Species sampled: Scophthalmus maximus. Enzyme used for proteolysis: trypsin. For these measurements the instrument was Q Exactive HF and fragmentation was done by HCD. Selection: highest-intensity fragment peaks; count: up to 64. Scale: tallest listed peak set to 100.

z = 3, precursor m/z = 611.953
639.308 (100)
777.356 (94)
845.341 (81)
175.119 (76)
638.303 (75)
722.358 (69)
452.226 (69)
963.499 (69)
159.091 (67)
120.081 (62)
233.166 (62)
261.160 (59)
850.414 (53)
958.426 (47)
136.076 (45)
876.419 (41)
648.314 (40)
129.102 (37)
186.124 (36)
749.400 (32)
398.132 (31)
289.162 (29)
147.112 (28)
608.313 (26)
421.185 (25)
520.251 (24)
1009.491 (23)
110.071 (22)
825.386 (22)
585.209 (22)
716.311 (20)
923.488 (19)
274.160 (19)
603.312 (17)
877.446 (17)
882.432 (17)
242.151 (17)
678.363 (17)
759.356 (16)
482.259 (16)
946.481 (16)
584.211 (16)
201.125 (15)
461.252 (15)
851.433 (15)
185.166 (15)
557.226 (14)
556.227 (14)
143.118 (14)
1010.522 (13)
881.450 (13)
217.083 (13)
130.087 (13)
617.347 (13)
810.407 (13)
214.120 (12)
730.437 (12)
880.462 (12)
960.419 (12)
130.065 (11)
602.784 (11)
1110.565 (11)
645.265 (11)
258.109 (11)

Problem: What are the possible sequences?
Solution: GHYTEGAELVEQVMDR
Certainty: 99%
Competing matches: n/a

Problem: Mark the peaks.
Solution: y6 (777.36); b8 (845.34); y1 (175.12); b9 (958.43); immonium Y (136.08); y7 (876.42); y5 (648.31); y3 (421.19); y4 (520.25); immonium H (110.07); b7 (716.31); y6-H2O (759.36); b6 (645.27); internal EGA (258.11)
Likely also present: LFLQNFSAGAR (2+, m/z 612.33): b2 (261.16); y6 (608.31); y7 (722.36); y8 (850.41); y9 (963.50); y10 (1110.57)